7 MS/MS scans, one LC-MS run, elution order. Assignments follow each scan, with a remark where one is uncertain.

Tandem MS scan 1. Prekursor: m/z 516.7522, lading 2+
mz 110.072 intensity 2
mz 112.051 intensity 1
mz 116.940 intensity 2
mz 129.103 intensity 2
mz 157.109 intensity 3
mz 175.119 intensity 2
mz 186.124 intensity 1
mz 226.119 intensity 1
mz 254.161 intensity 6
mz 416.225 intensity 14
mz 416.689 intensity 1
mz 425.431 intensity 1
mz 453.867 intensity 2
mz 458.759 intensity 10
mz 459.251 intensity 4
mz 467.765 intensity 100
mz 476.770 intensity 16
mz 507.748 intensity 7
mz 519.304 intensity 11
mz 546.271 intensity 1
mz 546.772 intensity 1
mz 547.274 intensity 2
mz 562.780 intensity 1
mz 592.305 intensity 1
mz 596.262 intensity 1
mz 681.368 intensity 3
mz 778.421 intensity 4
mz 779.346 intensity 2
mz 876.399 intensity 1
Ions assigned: y1-H2O = 157.109, y1 = 175.119, b2 = 254.161, y4 = 416.225, precursor-H3PO4++ = 467.765, precursor-H2O++ = 507.748, b5-H3PO4 = 519.304, y7-H3PO4 = 681.368, y8-H3PO4 = 778.421, y7 = 779.346, y8 = 876.399
What it could be:
  RPPVS[+79.9663]PSGR [99%]
Protein: Ankyrin-2 (ANK2, Q01484) | Residues the ladder does not order: P3-S5, P6-G8

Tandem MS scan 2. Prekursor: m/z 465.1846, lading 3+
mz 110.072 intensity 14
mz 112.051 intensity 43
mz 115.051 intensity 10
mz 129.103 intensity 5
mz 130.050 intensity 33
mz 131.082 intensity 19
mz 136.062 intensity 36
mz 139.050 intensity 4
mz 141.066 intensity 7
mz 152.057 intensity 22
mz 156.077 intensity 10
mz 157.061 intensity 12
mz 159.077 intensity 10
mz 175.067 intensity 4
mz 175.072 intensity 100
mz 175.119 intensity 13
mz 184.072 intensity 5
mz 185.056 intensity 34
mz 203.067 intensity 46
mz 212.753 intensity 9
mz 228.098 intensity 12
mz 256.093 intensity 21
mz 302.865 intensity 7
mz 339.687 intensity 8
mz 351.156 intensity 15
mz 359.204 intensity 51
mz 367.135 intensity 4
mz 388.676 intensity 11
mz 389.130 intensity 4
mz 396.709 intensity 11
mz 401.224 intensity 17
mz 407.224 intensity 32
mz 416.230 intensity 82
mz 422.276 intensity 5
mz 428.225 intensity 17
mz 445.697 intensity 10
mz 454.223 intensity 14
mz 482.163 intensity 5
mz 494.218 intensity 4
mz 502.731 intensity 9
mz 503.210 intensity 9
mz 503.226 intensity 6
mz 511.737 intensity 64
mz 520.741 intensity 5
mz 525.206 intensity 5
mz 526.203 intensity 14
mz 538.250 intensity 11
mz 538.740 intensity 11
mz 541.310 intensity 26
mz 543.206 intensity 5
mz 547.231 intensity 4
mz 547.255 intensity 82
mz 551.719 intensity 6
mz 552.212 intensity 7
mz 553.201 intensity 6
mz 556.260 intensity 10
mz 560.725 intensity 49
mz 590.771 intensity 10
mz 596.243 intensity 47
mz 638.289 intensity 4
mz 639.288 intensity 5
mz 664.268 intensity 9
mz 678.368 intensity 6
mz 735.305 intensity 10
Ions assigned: Imm-H = 110.072, internal-SA-CO = 131.082, internal-SA-H2O = 141.066, internal-SA = 159.077, a2 = 175.072, y1 = 175.119, b2-H2O = 185.056, b2 = 203.067, b3-H2O = 256.093, y6-H3PO4++ = 339.687, y3 = 359.204, internal-DNH = 367.135, y6++ = 388.676, b4 = 389.130, y7-H3PO4++ = 396.709, y4-H3PO4 = 428.225, y7++ = 445.697, y8-H3PO4++ = 454.223, internal-DDNH = 482.163, y8++ = 503.210, y9-H3PO4++ = 511.737, y4 = 526.203, y5-H3PO4 = 541.310, y10-H3PO4++ = 547.255, y9-H2O++ = 551.719, y9-NH3++ = 552.212, y9++ = 560.725, y11-H3PO4++ = 590.771, y10++ = 596.243, y5 = 639.288, y6-H3PO4 = 678.368
What it could be:
  DSADDNHLS[+79.9663]PSR [99%]
Protein: Potassium voltage-gated channel subfamily B member 2 (KCNB2, Q92953) | Residues the ladder does not order: D1-S2, P10-S11

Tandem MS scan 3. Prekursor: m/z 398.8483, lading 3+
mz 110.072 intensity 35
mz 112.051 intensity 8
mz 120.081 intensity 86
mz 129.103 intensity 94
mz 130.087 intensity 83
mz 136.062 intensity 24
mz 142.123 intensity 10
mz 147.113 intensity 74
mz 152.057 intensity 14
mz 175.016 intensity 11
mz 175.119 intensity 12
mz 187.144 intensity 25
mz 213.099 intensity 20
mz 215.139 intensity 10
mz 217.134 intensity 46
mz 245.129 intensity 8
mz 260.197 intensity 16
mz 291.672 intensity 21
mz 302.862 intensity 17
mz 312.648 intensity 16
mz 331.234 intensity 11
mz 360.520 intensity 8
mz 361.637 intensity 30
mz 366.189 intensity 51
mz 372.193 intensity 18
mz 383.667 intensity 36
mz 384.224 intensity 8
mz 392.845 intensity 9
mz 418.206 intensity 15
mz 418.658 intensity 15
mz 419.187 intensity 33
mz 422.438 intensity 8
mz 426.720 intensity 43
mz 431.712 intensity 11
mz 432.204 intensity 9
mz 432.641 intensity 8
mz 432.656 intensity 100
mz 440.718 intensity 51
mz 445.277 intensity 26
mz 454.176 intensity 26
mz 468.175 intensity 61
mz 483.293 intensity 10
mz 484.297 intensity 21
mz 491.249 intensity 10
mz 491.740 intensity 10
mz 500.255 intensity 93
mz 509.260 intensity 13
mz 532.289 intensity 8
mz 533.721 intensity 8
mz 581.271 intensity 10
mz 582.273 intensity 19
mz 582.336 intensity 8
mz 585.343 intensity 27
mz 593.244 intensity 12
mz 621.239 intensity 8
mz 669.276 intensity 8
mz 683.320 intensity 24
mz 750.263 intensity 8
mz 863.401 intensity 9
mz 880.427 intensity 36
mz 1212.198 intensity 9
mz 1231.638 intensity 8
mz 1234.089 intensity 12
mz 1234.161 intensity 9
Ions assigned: Imm-H = 110.072, Imm-F = 120.081, y1-H2O = 129.103, y1-NH3 = 130.087, y1 = 147.113, a2 = 217.134, b2 = 245.129, y2 = 260.197, y5++ = 291.672, y3 = 331.234, precursor-H3PO4+++ = 366.189, b7-H3PO4++ = 383.667, precursor-H2O+++ = 392.845, b8-H3PO4++ = 419.187, y8-H3PO4++ = 426.720, b7++ = 432.656, y4 = 445.277, b8++ = 468.175, y9-H3PO4++ = 500.255, y5 = 582.336, b6 = 750.263
What it could be:
  PFS[+79.9663]NSHNALK [75%]
  PFSNS[+79.9663]HNALK [25%]
Protein: Creatine kinase B-type (CKB, P12277)

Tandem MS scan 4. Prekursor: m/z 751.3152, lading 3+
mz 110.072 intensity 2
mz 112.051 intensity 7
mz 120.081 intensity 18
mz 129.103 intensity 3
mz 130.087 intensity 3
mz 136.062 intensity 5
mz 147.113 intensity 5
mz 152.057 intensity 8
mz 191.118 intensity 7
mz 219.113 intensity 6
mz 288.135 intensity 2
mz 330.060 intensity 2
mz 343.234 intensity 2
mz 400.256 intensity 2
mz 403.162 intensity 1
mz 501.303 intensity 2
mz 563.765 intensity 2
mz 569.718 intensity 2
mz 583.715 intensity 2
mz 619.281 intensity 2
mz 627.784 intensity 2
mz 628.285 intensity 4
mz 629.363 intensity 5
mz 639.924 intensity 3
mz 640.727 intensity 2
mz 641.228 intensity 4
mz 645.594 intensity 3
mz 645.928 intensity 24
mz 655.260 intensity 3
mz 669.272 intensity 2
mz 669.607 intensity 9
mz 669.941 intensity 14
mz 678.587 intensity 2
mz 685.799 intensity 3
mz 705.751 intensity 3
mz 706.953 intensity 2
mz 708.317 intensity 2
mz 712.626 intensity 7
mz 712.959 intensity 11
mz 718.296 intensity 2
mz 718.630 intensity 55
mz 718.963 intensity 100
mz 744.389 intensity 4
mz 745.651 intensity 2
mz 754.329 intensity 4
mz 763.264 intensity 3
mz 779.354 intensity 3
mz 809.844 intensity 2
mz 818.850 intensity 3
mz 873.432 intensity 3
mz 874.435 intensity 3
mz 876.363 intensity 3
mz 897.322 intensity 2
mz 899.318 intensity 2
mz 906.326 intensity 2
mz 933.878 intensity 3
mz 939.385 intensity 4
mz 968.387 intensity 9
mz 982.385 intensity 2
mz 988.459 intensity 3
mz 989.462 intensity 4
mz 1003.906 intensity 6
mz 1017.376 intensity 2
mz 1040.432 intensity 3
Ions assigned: y6 = 708.317, precursor-NH3+++ = 745.651, y7 = 779.354, b8 = 939.385, y9 = 1040.432
What it could be:
  TRKS[+79.9663]PSSDSWTC[+57.0215]ADTSTER [20%]
  TRKSPSSDS[+79.9663]WTC[+57.0215]ADTSTER [15%]
  T[+79.9663]RKSPSSDSWTC[+57.0215]ADTSTER [10%]
  TRKSPSS[+79.9663]DSWTC[+57.0215]ADTSTER [5%]
  something unlisted [50%]

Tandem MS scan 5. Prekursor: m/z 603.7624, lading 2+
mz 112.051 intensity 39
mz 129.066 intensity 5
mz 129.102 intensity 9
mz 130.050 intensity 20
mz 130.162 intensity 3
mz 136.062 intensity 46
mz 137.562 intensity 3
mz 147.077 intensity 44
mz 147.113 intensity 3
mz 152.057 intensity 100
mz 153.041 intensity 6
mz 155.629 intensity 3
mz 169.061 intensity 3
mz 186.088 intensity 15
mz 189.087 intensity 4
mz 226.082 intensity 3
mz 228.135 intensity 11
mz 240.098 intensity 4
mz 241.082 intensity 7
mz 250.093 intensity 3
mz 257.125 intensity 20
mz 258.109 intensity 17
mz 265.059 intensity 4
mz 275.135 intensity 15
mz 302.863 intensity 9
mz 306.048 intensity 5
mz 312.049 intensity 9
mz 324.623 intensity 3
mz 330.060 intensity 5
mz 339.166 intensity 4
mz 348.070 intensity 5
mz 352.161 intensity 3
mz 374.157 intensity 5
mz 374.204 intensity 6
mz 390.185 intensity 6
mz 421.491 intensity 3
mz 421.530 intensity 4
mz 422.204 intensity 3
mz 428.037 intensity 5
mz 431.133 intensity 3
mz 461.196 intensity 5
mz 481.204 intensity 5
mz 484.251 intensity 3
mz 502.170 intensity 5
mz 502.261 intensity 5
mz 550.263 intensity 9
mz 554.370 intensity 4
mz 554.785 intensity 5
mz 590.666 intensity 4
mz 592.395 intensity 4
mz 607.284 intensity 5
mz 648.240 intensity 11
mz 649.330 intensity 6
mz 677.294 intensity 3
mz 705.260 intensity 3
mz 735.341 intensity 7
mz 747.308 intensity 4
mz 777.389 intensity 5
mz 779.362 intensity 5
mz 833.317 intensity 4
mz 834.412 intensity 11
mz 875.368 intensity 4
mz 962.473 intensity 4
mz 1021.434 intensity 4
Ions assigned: y1-H2O = 129.066, y1-NH3 = 130.050, y1 = 147.077, b2-NH3 = 169.061, b2 = 186.088, y2-H2O = 257.125, y2-NH3 = 258.109, y2 = 275.135, b4-H3PO4 = 352.161, y3 = 374.204, y4-H2O = 484.251, y4 = 502.261, b7-H3PO4 = 607.284, internal-PS[+79.9663]PSAQ = 648.240, b7 = 705.260, b8-H3PO4 = 735.341, b8 = 833.317, b9-H3PO4 = 834.412, b10-H3PO4 = 962.473, y9 = 1021.434
What it could be:
  GQPS[+79.9663]PSAQVQQ [85%]
  GQPSPS[+79.9663]AQVQQ [10%]
Protein: Isoform Alpha-1 of Mitogen-activated protein kinase 10 (MAPK10, P53779-2) | Residues the ladder does not order: G1-Q2, P3-A7

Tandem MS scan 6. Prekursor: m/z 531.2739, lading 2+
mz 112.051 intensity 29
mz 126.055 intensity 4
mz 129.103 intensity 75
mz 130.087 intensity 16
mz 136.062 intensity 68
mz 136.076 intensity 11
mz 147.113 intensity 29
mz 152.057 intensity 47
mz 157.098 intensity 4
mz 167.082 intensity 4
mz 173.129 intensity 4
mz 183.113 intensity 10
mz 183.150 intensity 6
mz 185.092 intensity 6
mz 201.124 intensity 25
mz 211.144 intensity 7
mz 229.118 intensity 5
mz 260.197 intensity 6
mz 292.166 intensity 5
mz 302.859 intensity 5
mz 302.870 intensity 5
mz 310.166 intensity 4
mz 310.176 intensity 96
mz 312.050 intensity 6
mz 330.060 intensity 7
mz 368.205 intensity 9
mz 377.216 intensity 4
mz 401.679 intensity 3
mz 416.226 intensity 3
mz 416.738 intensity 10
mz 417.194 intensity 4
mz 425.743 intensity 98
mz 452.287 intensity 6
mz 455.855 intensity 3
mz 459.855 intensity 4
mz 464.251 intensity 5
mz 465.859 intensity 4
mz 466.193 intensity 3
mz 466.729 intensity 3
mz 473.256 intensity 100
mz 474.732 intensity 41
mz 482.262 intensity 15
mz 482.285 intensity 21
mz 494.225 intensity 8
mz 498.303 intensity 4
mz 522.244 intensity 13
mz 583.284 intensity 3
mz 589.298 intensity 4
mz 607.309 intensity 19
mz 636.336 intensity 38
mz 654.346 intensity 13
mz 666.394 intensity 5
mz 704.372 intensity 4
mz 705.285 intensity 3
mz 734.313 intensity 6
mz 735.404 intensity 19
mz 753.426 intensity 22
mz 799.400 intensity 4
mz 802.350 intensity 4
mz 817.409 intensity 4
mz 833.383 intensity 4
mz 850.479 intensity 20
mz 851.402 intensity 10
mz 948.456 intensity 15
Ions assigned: y1-H2O = 129.103, y1-NH3 = 130.087, y1 = 147.113, a2 = 183.150, b2 = 211.144, y2 = 260.197, y7-H3PO4++ = 377.216, b7++ = 401.679, y8-H3PO4++ = 425.743, y8++ = 474.732, precursor-H3PO4++ = 482.285, y4 = 498.303, y6-H3PO4 = 666.394, b7-H3PO4 = 704.372, y7-H3PO4 = 753.426, b7 = 802.350, y8-H3PO4 = 850.479, y7 = 851.402, y8 = 948.456
What it could be:
  IPSVS[+79.9663]THIK [70%]
  IPS[+79.9663]VSTHIK [25%]
Protein: Neurofilament heavy polypeptide (NEFH, P12036)

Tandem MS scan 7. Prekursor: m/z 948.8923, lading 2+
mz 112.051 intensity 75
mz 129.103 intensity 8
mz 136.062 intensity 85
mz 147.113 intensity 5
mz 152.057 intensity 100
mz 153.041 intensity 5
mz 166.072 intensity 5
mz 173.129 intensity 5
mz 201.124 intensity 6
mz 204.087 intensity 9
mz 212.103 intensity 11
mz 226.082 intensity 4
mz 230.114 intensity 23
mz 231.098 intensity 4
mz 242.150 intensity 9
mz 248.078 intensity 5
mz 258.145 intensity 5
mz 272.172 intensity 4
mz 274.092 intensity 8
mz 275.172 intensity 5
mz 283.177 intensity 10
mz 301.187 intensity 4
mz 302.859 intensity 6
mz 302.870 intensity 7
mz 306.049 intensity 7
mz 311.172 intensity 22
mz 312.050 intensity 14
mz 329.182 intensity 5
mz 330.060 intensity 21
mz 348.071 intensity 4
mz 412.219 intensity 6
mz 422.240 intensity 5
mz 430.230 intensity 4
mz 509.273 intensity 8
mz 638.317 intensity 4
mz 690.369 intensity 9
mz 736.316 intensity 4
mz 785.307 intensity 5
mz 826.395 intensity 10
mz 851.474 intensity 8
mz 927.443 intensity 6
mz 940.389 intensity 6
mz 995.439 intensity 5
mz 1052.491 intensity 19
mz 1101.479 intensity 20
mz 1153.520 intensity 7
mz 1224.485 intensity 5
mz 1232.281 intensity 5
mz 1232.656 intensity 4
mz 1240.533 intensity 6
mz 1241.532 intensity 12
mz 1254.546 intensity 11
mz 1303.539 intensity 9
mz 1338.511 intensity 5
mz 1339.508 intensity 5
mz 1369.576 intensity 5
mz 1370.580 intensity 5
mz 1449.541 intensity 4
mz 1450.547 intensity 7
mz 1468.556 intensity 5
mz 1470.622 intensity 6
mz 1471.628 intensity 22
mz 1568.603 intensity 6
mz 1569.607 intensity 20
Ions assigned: y1-H2O = 129.103, y1 = 147.113, b3-H2O = 212.103, b3 = 230.114, y2-NH3 = 258.145, y2 = 275.172, a4 = 301.187, b4-H2O = 311.172, b4 = 329.182, b5-H2O = 412.219, y3 = 422.240, b5 = 430.230, y4 = 509.273, y5 = 638.317, y7 = 826.395, y8 = 927.443, y11-H3PO4 = 1240.533, y11 = 1338.511, y11 isotope = 1339.508, y12-H3PO4 = 1369.576, y12-H3PO4 isotope = 1370.580, y12-H2O = 1449.541, y13-H3PO4 = 1470.622, y13 = 1568.603
What it could be:
  GATVTEDS[+79.9663]ETSTESFQK [95%]
Protein: Ankyrin-2 (ANK2, Q01484) | Residues the ladder does not order: G1-T3, D7-E9, S11-T12

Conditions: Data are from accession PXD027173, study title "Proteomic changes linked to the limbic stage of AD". Sample from Homo sapiens. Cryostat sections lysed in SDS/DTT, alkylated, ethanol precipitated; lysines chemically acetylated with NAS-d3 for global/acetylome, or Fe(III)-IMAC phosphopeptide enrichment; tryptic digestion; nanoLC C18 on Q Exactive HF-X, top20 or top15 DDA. The digestion used trypsin. The experiment used HCD for fragmentation.